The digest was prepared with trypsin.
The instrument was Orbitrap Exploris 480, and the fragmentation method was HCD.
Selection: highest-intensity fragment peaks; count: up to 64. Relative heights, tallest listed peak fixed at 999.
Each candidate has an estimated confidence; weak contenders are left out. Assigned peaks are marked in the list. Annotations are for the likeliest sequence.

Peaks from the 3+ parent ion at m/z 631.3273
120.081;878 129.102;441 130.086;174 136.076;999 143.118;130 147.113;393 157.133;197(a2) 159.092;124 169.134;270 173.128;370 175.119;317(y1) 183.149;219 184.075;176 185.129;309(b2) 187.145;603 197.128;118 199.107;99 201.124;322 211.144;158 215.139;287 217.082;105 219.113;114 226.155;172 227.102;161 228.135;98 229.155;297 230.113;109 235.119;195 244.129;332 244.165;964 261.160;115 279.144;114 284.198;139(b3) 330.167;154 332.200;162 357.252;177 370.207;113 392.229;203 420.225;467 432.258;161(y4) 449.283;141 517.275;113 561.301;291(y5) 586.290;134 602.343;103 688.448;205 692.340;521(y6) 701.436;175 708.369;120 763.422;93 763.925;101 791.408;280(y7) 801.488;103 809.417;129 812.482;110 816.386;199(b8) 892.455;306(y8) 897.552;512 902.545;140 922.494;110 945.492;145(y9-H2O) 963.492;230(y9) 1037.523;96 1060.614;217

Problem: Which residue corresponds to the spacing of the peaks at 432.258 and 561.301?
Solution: Subtraction gives 129.043, which matches the residue mass of glutamate (E) (129.043).

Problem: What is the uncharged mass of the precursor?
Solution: Computed: 1890.960 Da. Method: (m/z − 1.00728) × 3.

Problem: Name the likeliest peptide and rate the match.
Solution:
  IAVMGSEQLATVMETVGR 99%